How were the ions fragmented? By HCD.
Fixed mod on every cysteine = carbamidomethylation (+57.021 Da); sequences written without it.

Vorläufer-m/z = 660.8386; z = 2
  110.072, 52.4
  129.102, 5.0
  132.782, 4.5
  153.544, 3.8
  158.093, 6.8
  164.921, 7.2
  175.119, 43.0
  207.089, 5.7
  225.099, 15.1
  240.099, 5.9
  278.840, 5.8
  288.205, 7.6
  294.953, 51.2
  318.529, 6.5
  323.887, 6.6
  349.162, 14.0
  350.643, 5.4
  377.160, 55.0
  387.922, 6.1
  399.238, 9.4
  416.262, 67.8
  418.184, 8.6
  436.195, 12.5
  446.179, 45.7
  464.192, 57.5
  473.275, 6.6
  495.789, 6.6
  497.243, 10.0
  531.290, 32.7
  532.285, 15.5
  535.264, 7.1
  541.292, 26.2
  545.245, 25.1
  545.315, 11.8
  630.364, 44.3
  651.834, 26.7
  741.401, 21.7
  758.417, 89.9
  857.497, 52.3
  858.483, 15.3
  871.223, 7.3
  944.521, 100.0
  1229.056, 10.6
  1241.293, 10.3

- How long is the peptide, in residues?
  11 residues.

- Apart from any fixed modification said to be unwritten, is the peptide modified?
  Affirmative: cyclisation to pyroglutamate on the N-terminus.

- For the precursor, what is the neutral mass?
  The calculation (m/z − 1.00728) × 2 returns 1319.663 Da.

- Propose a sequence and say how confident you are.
  (pyro)-QQHSVQVDQLR
How sure: very high

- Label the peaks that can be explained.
  y1 +R 175.119; y2 +L 288.205; y3 +Q 416.262; y4 +D 531.290; y5 +V 630.364; y6 +Q 758.417; y7 +V 857.497; y8 +S 944.521; y9^2 +H 541.292; b2 +(pyro)-QQ 240.099; b3 +H 377.160; b4 +S 464.192; y1-NH3 158.093; y3-NH3 399.238; y6-NH3 741.401; y9-H2O^2 532.285; b4-H2O 446.179; b5-H2O 545.245; a3 349.162; a4 436.195; p-H2O^2 651.834; internal HS-H2O 207.089; internal HS 225.099; immonium H 110.072

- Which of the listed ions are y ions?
  y1, y2, y3, y4, y5, y6, y7, y8 and y9.

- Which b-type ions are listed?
  b2, b3 and b4.

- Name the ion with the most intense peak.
  It is y8 at m/z 944.521: the last 8 residues (SVQVDQLR), charge 1+.

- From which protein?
  NF-kappa-B essential modulator (IKBKG, Q9Y6K9), residues 193 to 203.